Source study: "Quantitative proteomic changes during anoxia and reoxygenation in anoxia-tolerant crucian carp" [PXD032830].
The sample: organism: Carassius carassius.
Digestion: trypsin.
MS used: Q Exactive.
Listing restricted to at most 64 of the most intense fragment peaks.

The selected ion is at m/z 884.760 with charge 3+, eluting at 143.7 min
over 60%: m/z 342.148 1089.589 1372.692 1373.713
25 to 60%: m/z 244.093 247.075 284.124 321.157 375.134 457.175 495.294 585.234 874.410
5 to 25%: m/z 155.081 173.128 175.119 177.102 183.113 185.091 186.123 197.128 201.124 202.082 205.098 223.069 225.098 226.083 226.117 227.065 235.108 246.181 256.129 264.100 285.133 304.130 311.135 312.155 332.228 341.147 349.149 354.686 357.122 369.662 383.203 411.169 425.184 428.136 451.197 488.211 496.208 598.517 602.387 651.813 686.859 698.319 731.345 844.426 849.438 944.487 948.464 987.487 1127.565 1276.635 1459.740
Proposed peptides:
- [-17.0265]-QVMDQISGGFFSPGEPDQFKDIVK [90%]
Bonds covered: 9 of 23; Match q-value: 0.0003; Measured neutral mass: 2651.258 Da
What each peak is: 246.181 -> y2; 602.387 -> y5; 1089.589 -> y9; 686.859 -> y12(2+); 1459.740 -> y13; 342.148 -> b3; 457.175 -> b4; 585.234 -> b5; 698.319 -> b6; 183.113 -> a2; 202.082 -> internal-SGG; 284.124 -> internal-PGE; 341.147 -> internal-PDQ; 349.149 -> internal-SGGF; 375.134 -> internal-MDQ; 488.211 -> internal-PDQF